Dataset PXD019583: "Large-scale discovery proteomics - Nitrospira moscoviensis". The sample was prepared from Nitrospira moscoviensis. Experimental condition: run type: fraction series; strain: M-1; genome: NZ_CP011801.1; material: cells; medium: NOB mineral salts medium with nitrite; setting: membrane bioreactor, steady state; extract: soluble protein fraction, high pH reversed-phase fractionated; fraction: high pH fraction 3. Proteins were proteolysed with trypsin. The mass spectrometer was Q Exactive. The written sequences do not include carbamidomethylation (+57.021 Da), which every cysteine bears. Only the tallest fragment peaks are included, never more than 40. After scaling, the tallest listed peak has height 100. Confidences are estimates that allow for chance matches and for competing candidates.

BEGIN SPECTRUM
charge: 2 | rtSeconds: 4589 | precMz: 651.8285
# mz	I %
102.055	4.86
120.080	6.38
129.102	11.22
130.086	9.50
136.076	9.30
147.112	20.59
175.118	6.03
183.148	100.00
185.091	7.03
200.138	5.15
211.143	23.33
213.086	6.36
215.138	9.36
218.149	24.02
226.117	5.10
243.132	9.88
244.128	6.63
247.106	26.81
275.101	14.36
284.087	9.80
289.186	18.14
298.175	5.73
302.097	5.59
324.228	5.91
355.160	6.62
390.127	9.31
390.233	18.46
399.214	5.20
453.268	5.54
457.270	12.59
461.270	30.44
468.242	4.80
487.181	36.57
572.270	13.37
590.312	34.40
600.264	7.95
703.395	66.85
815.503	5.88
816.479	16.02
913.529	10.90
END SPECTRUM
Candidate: (pyro)-QYDPILEATAAK 99%
Modified residues: cyclisation to pyroglutamate on the N-terminus | Chemical formula: C59H91N13O20 | Calculated monoisotopic mass: 1301.6503 Da | Matched intensity: 91% | Species: Nitrospira moscoviensis | Measured neutral mass: 1301.642 Da | Order not shown by the fragments: Q1-Y2
Matched peaks: {"102.055": "imm. E", "129.102": "y1-H2O", "130.086": "y1-NH3", "136.076": "imm. Y", "147.112": "y1", "183.148": "int PI-CO", "185.091": "int DP-CO", "200.138": "y2-H2O", "211.143": "int PI", "213.086": "int DP", "215.138": "int LE-CO", "218.149": "y2", "226.117": "int ATA-H2O", "243.132": "int LE", "244.128": "int ATA", "247.106": "a2", "275.101": "b2", "289.186": "y3", "324.228": "int PIL", "390.127": "b3", "390.233": "y4", "453.268": "int PILE", "457.270": "y9^2", "461.270": "y5", "487.181": "b4", "572.270": "a5", "590.312": "y6", "600.264": "b5", "703.395": "y7", "816.479": "y8", "913.529": "y9"}